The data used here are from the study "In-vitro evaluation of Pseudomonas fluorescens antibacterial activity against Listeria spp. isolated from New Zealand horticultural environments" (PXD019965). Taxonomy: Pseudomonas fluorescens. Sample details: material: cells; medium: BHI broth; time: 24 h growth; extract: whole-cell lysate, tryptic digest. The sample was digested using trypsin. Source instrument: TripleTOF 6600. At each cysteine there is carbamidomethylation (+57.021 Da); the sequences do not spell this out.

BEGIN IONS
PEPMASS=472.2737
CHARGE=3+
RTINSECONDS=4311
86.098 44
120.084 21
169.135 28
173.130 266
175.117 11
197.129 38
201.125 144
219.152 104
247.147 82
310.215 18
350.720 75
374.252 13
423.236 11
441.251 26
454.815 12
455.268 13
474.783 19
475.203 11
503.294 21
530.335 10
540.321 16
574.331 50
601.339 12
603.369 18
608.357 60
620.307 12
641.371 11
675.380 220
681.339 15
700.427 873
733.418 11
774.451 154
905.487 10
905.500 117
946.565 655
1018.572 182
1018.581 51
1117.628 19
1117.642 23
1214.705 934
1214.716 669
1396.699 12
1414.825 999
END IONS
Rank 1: SLPVLMVTAEAKR (confidence 99%)
Chemical formula: C62H111N17O18S
Calculated monoisotopic mass: 1413.8014 Da
Backbone bonds with an ion: 10 of 12
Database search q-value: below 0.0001
Residues whose order the peaks leave open: S1-L2, A11-K12
Peaks accounted for: 86.10 [immonium L/I], 173.13 [a2+], 175.12 [y1+], 201.13 [b2+], 310.22 [int LPV], 374.25 [y3+], 441.25 [int PVLM], 503.29 [y4+], 540.32 [int PVLMV], 574.33 [y5+], 641.37 [b6+], 675.38 [y6+], 774.45 [y7+], 905.49 [y8+], 1018.57 [y9+], 1117.64 [y10+], 1214.71 [y11+]